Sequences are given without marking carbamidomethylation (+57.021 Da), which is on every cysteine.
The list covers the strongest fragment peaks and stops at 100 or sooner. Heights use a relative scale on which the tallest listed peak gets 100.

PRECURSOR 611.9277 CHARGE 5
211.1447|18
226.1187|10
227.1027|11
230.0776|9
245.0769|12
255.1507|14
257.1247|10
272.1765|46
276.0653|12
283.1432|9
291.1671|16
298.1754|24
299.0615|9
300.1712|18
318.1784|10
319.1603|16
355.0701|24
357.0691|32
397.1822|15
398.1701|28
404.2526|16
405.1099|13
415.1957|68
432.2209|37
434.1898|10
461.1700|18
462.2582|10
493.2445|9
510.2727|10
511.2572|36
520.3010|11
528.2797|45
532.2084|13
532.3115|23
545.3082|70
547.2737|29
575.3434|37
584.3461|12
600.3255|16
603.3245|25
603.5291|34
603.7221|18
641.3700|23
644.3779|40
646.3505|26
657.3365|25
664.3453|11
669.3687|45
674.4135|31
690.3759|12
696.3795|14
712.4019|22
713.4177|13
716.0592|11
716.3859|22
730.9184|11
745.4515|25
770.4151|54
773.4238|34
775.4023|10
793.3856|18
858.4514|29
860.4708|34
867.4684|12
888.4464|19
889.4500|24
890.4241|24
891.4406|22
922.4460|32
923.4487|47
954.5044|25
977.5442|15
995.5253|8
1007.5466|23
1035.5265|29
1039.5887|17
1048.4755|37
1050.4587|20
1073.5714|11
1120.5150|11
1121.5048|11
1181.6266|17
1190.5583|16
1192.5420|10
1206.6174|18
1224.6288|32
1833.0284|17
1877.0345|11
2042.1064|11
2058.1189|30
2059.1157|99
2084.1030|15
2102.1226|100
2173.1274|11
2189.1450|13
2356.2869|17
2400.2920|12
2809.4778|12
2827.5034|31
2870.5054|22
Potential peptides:
1) GKNDNKPLSPETWQHLK[+43.0058]GLVTHQLSGK - 40%
Measured neutral mass: 3054.602 Da
Annotated peaks: [(272.1765, "a3"), (283.1432, "b3-NH3"), (291.1671, "y3"), (298.1754, "int. PLS"), (300.1712, "b3"), (397.1822, "b4-H2O"), (398.1701, "b4-NH3"), (404.2526, "y4"), (415.1957, "b4"), (520.3010, "y10++"), (532.3115, "y5"), (657.3365, "b6"), (669.3687, "y6"), (730.9184, "y13++"), (770.4151, "y7"), (867.4684, "b8"), (954.5044, "b9"), (1039.5887, "y10"), (2084.1030, "y18-H2O"), (2102.1226, "y18"), (2189.1450, "y19"), (2870.5054, "y25")]

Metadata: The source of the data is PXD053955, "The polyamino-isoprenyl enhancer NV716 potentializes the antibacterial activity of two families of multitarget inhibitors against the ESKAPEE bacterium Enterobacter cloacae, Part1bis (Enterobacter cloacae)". Organism(s): Enterobacter cloacae. Sample conditions: strain: ATCC 23355; material: cell lysate; extract: streptavidin enrichment of click-labelled proteins. Proteolytic enzyme: trypsin. Instrument used: Q Exactive Plus. Multiply charged fragments may be listed at their singly charged m/z, since the data were charge-deconvoluted.